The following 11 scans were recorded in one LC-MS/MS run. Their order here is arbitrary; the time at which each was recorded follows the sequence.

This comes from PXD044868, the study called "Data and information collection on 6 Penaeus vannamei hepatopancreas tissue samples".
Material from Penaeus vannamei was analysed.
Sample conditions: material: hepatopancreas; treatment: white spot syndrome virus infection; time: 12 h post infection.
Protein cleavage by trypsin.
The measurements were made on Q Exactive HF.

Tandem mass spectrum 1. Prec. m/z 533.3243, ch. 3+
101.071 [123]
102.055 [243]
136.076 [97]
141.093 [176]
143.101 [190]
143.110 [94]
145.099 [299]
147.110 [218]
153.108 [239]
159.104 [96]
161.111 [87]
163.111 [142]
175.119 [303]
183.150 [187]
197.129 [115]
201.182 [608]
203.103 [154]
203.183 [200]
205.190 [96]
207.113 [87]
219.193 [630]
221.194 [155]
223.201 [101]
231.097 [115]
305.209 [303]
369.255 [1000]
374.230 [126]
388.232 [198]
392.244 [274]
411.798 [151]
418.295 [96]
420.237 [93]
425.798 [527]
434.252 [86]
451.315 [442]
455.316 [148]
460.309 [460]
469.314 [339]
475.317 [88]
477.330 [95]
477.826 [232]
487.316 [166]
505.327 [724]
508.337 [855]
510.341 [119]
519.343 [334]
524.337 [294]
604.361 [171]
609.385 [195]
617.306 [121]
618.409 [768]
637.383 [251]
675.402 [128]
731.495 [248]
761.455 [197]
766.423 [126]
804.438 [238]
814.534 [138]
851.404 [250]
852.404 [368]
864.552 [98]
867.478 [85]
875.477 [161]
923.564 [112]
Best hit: (itraq8)-SIILTEEGK(itraq8)
Estimated confidence: 0.99
Matched peaks: 508.337 (y2), 618.409 (b3), 505.327 (b2), 451.315 (y1), 305.209 (cleaved tag), 392.244 (b1), 637.383 (y3), 731.495 (b4), 102.055 (imm E), 487.316 (b2-H2O), 814.534 (b5-H2O), 766.423 (y4), 477.330 (a2), 867.478 (y5)
RT: 36.1 min

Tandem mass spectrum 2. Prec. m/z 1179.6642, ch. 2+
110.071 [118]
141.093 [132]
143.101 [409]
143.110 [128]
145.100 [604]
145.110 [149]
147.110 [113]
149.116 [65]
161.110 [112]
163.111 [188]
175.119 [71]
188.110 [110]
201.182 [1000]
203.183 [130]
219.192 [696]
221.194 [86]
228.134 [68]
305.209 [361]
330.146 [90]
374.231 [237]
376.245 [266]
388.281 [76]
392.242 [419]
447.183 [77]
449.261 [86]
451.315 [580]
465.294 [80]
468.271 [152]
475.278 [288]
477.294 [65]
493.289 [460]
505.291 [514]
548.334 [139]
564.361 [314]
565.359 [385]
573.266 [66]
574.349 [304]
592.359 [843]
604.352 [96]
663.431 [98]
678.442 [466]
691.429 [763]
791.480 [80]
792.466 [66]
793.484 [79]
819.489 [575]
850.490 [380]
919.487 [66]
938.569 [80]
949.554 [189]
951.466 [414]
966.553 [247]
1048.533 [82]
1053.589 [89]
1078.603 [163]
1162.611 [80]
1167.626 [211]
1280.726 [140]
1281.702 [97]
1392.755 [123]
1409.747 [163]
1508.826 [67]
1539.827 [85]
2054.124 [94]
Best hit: (itraq8)-STVVQFSNIEVGDLNK(itraq8)
Estimated confidence: 0.99
Matched peaks: 592.359 (b3), 691.429 (b4), 451.315 (y1), 819.489 (b5), 678.442 (y3), 493.289 (b2), 392.242 (b1), 565.359 (y2), 850.490 (y5), 305.209 (cleaved tag), 564.361 (a3), 574.349 (b3-H2O), 475.278 (b2-H2O), 966.553 (b6), 1167.626 (b8), 949.554 (y6), 1078.603 (y7), 1409.747 (b10), 1280.726 (b9), 548.334 (y2-NH3), 1392.755 (y10), 663.431 (a4), 1053.589 (b7), 1539.827 (y11), 465.294 (a2), 228.134 (int VQ), 1508.826 (b11)
RT: 46.2 min

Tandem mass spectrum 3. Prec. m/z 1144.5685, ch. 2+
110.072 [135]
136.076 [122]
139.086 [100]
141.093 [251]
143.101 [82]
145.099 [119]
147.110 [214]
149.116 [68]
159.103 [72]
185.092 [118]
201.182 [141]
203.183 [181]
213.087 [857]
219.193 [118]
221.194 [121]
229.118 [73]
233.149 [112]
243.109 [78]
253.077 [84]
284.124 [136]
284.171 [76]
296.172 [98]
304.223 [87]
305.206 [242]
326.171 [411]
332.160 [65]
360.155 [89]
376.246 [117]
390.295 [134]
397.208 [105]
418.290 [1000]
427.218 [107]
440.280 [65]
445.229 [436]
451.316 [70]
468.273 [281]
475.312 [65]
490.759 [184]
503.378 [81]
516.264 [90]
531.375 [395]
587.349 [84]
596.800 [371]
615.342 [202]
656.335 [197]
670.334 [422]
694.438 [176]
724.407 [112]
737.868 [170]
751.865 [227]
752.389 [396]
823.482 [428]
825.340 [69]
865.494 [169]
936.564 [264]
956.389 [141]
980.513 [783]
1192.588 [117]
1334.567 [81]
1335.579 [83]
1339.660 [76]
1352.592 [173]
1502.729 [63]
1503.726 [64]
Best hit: (itraq8)-YFHLDPDFYVGNAPDLT
Estimated confidence: 0.99
Matched peaks: 980.513 (b5), 445.229 (y4), 670.334 (b8^2), 326.171 (int LDP), 468.273 (b1), 751.865 (b9^2), 615.342 (b2), 865.494 (b4), 284.124 (int APD), 110.072 (imm H), 136.076 (imm Y), 1192.588 (b7), 724.407 (a3), 233.149 (y2), 427.218 (y4-H2O), 397.208 (int APDL), 516.264 (y5), 360.155 (int PDF), 587.349 (a2), 243.109 (int GNA), 1339.660 (b8), 440.280 (a1), 1503.726 (b9 M+1), 1502.729 (b9)
RT: 54.3 min

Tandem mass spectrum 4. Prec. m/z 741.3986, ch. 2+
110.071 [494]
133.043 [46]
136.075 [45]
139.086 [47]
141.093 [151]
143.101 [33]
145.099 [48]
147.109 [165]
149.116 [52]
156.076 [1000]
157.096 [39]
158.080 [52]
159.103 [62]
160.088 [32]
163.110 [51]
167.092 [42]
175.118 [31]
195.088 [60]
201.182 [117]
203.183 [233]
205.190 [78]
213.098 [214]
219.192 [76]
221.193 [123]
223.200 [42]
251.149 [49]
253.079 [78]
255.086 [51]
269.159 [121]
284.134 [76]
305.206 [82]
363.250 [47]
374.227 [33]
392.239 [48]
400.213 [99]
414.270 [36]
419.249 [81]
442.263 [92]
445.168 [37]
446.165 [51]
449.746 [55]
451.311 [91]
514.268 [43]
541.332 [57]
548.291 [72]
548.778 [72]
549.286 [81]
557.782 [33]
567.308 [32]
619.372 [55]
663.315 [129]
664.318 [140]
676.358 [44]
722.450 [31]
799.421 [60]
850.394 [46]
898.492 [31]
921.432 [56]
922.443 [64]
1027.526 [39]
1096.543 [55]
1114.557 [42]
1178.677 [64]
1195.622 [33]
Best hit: (itraq8)-HVEEVESVLH
Estimated confidence: 0.99
Matched peaks: 156.076 (y1), 110.071 (imm H), 269.159 (y2), 442.263 (b1), 548.778 (b7-H2O^2), 799.421 (b4), 541.332 (b2), 449.746 (b5^2), 1096.543 (b7-H2O), 251.149 (y2-H2O), 514.268 (b6^2), 1114.557 (b7), 1027.526 (b6), 414.270 (a1), 1195.622 (b8-H2O), 557.782 (b7^2), 898.492 (b5)
RT: 33.6 min

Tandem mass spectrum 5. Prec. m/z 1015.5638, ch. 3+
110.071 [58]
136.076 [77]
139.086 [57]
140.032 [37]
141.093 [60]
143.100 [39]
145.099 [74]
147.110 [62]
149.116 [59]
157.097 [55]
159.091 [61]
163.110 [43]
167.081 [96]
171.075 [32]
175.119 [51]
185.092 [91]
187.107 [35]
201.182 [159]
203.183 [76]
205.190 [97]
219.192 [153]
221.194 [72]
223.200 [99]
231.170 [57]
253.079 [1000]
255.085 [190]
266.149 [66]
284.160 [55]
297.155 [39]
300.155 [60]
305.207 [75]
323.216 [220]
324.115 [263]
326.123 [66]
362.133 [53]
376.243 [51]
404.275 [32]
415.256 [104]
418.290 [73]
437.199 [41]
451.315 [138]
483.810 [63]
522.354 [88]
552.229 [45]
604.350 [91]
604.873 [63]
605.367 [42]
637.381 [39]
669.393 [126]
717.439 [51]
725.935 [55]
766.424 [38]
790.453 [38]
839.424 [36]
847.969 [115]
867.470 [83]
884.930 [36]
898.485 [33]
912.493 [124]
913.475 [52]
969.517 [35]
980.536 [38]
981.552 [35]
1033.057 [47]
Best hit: (itraq8)-K(itraq8)TQIEELEDELQLTEDAK(itraq8)
Estimated confidence: 0.99
Matched peaks: 451.315 (y1), 669.393 (b6^2), 912.493 (b10^2), 847.969 (b9^2), 522.354 (y2), 867.470 (y5), 604.873 (b5^2), 483.810 (b3^2), 725.935 (b7^2), 1033.057 (b12^2), 637.381 (y3), 790.453 (b8^2), 980.536 (y6), 766.424 (y4)
RT: 51.3 min

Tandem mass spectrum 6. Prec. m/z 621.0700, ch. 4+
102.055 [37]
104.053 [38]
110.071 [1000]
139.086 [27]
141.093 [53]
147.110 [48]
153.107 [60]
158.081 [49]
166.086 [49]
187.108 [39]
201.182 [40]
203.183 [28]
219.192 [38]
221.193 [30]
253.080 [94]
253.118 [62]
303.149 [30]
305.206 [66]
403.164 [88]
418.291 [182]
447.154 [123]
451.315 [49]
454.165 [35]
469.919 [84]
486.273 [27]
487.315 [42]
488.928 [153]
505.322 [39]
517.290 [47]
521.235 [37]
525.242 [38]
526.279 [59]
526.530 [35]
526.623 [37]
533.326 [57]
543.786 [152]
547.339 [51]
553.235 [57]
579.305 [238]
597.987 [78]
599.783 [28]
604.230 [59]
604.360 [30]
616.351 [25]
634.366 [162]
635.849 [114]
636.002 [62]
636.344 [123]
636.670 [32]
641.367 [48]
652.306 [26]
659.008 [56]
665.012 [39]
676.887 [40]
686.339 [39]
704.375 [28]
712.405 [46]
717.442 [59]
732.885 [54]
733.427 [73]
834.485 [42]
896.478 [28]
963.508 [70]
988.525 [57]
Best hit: (itraq8)-ISEVTHDAIHGLVDNSHVSF
Estimated confidence: 0.99
Matched peaks: 110.071 (imm H), 579.305 (b8^2), 418.291 (b1), 634.366 (b3), 488.928 (b11^3), 543.786 (b7^2), 635.849 (b9^2), 469.919 (b10^3), 597.987 (b14^3), 733.427 (b4), 253.118 (y2), 636.002 (b15^3), 732.885 (b11^2), 166.086 (y1), 487.315 (b2-H2O), 834.485 (b5), 665.012 (b16^3), 187.108 (int VS), 505.322 (b2), 102.055 (imm E), 526.623 (b12^3), 454.165 (int DNSH), 896.478 (b14^2), 704.375 (b10^2), 486.273 (b6^2), 616.351 (b3-H2O)
RT: 52.4 min

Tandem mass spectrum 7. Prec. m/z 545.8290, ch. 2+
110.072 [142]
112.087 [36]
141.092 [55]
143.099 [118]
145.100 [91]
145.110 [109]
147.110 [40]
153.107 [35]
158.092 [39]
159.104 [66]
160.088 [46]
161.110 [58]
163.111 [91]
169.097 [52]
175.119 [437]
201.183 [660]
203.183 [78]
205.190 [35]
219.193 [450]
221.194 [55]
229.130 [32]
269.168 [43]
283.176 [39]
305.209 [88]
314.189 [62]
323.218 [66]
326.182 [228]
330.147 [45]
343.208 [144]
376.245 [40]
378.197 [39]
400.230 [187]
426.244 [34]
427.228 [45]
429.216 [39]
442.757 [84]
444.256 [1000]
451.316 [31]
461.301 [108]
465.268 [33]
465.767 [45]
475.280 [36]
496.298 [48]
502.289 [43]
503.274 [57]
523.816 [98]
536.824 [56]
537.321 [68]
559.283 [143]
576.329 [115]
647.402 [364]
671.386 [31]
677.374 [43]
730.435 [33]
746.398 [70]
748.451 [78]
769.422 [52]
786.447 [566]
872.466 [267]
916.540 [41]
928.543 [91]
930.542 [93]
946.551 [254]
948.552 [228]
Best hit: VK(itraq8)DTPAR
Estimated confidence: 0.98
Matched peaks: 444.256 (y4), 175.119 (y1), 647.402 (b3), 326.182 (y3-NH3), 343.208 (y3), 559.283 (y5), 748.451 (b4), 537.321 (precursor-NH3^2), 536.824 (precursor-H2O^2), 496.298 (y6^2), 427.228 (y4-NH3), 916.540 (b6), 158.092 (y1-NH3), 112.087 (imm R-NH3), 426.244 (y4-H2O), 730.435 (b4-H2O), 229.130 (y2-NH3)
RT: 12.9 min

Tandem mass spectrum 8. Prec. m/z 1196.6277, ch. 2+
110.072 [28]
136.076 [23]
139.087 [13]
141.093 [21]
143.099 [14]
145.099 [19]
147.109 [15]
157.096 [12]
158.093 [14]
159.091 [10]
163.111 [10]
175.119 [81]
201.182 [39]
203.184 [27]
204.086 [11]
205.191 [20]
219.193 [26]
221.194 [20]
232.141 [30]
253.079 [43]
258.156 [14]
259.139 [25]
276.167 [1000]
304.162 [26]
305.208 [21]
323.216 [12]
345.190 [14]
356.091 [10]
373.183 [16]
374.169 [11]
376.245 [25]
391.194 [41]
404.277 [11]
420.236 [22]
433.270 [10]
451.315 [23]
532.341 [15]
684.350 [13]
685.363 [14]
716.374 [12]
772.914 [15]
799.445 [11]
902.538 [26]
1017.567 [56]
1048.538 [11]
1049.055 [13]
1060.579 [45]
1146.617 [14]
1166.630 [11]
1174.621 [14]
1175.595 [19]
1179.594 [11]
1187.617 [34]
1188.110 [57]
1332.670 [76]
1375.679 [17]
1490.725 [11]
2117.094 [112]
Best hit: (itraq8)-AGVVRDDEADVLLTGWN(deam)TR
Estimated confidence: 0.99
Matched peaks: 276.167 (y2), 2117.094 (b17), 175.119 (y1), 1332.670 (b10), 1188.110 (precursor-NH3^2), 1017.567 (b7), 1060.579 (y9), 391.194 (y3), 1187.617 (precursor-H2O^2), 902.538 (b6), 259.139 (y2-NH3), 1175.595 (y10), 1375.679 (y12), 373.183 (y3-H2O), 532.341 (b3), 772.914 (b12^2), 158.093 (y1-NH3), 258.156 (y2-H2O), 1146.617 (b8), 157.096 (int GV), 716.374 (b11^2), 374.169 (y3-NH3), 1490.725 (y13), 433.270 (b2), 159.091 (imm W)
RT: 48.2 min

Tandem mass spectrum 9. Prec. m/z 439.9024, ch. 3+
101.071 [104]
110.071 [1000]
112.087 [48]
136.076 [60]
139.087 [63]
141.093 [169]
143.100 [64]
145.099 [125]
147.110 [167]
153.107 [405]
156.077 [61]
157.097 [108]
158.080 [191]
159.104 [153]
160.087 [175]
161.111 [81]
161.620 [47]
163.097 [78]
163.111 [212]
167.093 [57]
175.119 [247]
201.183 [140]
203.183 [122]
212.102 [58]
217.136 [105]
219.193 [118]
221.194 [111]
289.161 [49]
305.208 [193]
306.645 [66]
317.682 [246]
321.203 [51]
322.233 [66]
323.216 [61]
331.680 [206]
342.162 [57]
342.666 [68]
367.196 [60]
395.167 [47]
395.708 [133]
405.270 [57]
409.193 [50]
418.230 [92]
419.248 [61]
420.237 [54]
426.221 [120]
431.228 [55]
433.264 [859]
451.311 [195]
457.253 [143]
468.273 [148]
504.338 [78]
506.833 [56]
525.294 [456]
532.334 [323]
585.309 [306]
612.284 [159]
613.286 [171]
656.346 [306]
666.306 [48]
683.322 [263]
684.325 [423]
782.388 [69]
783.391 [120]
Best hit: (itraq8)-YGHAGAPNAR
Estimated confidence: 0.99
Matched peaks: 110.071 (imm H), 525.294 (b2), 656.346 (y7), 585.309 (y6), 175.119 (y1), 331.680 (b3^2), 305.208 (cleaved tag), 468.273 (b1), 457.253 (y4), 395.708 (b5^2), 367.196 (b4^2), 136.076 (imm Y), 431.228 (b6^2), 112.087 (imm R-NH3)
RT: 15.2 min

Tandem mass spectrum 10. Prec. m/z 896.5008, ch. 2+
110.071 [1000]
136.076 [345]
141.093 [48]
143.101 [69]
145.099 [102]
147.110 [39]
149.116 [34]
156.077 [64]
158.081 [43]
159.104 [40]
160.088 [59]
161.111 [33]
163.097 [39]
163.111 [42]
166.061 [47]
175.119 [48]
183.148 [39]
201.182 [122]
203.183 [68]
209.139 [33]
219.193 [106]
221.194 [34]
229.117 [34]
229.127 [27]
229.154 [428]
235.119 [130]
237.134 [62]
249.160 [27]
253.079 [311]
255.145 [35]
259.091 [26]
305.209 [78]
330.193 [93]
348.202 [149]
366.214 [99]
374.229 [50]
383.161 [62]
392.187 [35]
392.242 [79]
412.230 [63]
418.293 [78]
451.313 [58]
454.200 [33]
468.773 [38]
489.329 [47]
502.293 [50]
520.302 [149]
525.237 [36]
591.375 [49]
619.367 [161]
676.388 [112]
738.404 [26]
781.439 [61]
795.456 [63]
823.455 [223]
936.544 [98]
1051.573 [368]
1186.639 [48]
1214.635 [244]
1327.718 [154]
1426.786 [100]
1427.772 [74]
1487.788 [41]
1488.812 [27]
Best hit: (itraq8)-SQVGFIDYIVHPL
Estimated confidence: 0.99
Matched peaks: 110.071 (imm H), 229.154 (y2), 1051.573 (b7), 136.076 (imm Y), 1214.635 (b8), 823.455 (b5), 619.367 (b3), 1327.718 (b9), 520.302 (b2), 348.202 (y3-H2O), 235.119 (int HP), 676.388 (b4), 1426.786 (b10), 366.214 (y3), 936.544 (b6), 392.242 (b1), 237.134 (int VH), 502.293 (b2-H2O), 591.375 (a3), 1186.639 (a8), 229.117 (int ID), 209.139 (int VH-CO)
RT: 55.6 min

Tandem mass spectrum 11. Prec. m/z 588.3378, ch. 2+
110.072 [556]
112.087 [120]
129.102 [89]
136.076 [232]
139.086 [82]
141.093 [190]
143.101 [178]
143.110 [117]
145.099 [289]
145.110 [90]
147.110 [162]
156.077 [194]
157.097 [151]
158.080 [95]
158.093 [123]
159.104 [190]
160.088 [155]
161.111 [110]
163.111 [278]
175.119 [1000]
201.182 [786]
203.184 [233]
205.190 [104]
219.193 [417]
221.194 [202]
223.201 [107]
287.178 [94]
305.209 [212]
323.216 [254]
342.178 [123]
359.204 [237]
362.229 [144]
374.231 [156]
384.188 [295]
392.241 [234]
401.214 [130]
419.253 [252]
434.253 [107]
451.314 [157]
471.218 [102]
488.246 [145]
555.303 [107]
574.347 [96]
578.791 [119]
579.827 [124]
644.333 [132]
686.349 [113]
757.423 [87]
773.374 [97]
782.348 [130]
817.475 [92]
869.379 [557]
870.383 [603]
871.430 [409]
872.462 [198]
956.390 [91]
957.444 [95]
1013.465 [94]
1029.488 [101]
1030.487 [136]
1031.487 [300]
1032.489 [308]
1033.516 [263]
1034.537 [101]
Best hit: (itraq8)-NIGVEPSR
Estimated confidence: 0.98
Matched peaks: 175.119 (y1), 419.253 (b1), 359.204 (y3), 488.246 (y4), 644.333 (y6), 579.827 (precursor-NH3^2), 158.093 (y1-NH3), 342.178 (y3-NH3), 112.087 (imm R-NH3), 471.218 (y4-NH3), 817.475 (b5), 757.423 (y7)
RT: 22.4 min